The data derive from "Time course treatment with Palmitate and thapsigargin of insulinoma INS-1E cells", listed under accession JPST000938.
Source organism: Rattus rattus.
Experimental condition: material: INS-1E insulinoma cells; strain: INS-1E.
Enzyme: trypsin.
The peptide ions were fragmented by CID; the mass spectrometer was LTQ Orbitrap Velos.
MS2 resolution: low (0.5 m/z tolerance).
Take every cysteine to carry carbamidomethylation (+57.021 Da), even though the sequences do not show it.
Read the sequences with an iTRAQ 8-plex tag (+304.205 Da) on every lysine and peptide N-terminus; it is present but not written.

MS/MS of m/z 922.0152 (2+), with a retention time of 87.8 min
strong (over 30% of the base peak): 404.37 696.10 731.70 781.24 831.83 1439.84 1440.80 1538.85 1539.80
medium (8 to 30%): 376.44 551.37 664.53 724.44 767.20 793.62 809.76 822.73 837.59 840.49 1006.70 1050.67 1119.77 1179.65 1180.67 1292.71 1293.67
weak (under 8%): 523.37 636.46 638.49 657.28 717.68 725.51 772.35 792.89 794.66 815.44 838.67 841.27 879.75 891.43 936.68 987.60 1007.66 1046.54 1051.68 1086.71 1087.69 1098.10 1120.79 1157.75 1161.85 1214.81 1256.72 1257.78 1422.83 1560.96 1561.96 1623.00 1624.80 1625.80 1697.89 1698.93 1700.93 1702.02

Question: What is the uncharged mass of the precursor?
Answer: It is 1842.016 Da, since (m/z − 1.00728) × 2 gives that value.

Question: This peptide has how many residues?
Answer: 13 residues in total.

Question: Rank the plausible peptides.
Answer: VFLENVIRDAVTY (near certain, 99%)

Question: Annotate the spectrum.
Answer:
a(1): 376.44
b(1): 404.37
a(2): 523.37
b(2): 551.37
a(3): 636.46
b(3): 664.53
b(9)^2+: 696.10
y(6): 724.44
y(6) 13C: 725.51
b(10)^2+: 731.70
b(11)^2+: 781.24
b(4): 793.62
b(4) 13C: 794.66
b(12)-H2O^2+: 822.73
b(12)^2+: 831.83
y(7): 837.59
y(7) 13C: 838.67
a(5): 879.75
y(8): 936.68
b(6): 1006.70
b(6) 13C: 1007.66
y(9): 1050.67
y(9) 13C: 1051.68
b(7): 1119.77
b(7) 13C: 1120.79
y(10): 1179.65
y(10) 13C: 1180.67
y(11): 1292.71
y(11) 13C: 1293.67
y(12)-NH3: 1422.83
y(12): 1439.84
y(12) 13C: 1440.80
b(11): 1560.96
b(11) 13C: 1561.96